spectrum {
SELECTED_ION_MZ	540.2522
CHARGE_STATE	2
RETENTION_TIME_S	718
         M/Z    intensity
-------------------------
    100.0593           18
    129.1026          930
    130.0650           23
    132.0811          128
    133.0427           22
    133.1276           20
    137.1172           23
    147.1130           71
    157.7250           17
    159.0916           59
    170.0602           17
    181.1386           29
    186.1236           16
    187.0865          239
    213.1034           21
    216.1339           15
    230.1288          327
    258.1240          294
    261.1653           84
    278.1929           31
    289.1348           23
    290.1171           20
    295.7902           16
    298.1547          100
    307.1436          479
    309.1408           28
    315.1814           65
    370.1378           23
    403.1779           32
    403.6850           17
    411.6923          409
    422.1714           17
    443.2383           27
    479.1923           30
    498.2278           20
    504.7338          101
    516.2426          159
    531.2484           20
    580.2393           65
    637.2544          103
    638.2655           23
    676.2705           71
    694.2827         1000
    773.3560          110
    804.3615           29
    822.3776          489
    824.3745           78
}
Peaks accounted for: 147.11 -> y1, 307.14 -> y2, 422.17 -> y3, 479.19 -> y4, 580.24 -> y5, 694.28 -> y7, 822.38 -> y8, 411.69 -> y8(2+), 504.73 -> y9(2+), 258.12 -> b2, 443.24 -> b4, 773.36 -> b8, 129.10 -> y1-H2O, 289.13 -> y2-H2O, 290.12 -> y2-NH3, 676.27 -> y7-H2O, 804.36 -> y8-H2O, 403.18 -> y8-NH3(2+), 230.13 -> a2, 531.25 -> prec-H2O(2+), 186.12 -> internal KG, 315.18 -> internal WK, 133.04 -> C(cam) immonium, 159.09 -> W immonium
Best candidate: AWKGGTGDC[Carbamidomethyl]K 99%
Modified residues: carbamidomethylation on C9
Elemental formula: C45H70N14O15S
Error: +3.0 ppm
Intensity explained: 79%
Bonds covered: 9 of 9
From protein: Branched-chain-amino-acid aminotransferase, cytosolic (BCAT1, P54687)
Protein positions: 213-222
Order not fixed by the main ion series: none

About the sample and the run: Taxon: Homo sapiens. Conditions of this sample: extract: whole proteome; method: triplex SILAC (light/medium/heavy), basic reversed-phase fractionation, Q Exactive; silac mix: light DMSO, medium lenalidomide 1 uM, heavy lenalidomide 10 uM; fraction: 11. The sample was digested using trypsin. Fragmented using HCD.